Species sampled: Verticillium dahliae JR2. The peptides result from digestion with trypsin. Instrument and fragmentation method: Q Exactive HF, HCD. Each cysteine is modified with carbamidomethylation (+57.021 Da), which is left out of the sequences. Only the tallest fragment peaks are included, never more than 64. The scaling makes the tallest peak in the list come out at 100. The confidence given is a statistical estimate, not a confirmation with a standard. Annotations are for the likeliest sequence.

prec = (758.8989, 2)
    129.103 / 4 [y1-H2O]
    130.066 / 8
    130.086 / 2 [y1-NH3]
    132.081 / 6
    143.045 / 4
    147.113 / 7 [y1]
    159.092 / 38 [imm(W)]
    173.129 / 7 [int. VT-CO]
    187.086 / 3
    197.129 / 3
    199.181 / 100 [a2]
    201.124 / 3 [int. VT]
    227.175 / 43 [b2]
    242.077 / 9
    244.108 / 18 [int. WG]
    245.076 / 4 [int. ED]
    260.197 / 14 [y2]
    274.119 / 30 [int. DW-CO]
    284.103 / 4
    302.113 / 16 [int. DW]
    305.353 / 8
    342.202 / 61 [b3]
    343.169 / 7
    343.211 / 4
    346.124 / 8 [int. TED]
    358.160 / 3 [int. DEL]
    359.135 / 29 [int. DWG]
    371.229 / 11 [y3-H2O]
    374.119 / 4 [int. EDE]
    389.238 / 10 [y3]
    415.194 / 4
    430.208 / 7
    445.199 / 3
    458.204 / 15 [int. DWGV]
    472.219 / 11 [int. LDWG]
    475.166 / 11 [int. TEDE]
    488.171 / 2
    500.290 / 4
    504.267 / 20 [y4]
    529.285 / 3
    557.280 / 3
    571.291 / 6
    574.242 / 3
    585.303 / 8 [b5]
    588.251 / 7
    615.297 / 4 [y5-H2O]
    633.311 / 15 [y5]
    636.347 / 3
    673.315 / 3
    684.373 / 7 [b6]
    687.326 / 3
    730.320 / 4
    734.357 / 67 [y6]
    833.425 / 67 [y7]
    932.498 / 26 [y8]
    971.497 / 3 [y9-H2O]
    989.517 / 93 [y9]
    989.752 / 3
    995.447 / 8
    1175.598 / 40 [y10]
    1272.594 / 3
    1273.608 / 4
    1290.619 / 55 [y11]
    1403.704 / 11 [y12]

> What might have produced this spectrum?
ILDWGVVTEDELK 0.99